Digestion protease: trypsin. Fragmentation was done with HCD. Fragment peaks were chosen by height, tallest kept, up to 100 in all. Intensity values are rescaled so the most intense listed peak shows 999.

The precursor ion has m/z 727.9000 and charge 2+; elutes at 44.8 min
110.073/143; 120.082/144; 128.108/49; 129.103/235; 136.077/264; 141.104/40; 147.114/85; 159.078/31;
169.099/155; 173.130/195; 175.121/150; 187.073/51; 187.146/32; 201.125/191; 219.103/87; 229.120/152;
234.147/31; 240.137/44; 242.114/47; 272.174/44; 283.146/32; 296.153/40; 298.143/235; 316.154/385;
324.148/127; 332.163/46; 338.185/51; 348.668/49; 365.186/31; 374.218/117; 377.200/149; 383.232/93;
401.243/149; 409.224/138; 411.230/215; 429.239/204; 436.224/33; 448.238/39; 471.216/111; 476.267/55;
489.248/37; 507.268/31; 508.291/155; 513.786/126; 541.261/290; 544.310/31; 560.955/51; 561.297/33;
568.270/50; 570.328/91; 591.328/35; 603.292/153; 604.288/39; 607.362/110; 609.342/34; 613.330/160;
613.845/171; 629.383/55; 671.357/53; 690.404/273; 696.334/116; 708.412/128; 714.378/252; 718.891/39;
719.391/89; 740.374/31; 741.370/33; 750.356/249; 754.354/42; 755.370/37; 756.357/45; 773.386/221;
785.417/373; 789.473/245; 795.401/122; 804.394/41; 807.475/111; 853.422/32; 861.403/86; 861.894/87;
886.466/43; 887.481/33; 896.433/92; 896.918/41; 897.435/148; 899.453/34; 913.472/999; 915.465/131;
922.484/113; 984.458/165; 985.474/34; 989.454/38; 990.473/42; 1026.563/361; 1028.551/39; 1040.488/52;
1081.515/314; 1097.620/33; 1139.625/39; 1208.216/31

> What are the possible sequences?
LDSLIQATHVAMR
Estimated probability: 0.99
Alternatives: none

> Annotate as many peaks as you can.
- 110.073: imm. H
- 175.121: y1
- 201.125: a2
- 229.120: b2
- 298.143: b3-H2O
- 316.154: b3
- 338.185: internal THV
- 377.200: y3
- 401.243: a4
- 409.224: internal ATHV
- 411.230: b4-H2O
- 429.239: b4
- 448.238: y8-H2O(2+)
- 476.267: y4
- 513.786: y9(2+)
- 570.328: y10(2+)
- 613.330: y5
- 613.845: y11(2+)
- 671.357: y12(2+)
- 714.378: y6
- 718.891: parent-H2O(2+)
- 719.391: parent-NH3(2+)
- 785.417: y7
- 913.472: y8
- 1026.563: y9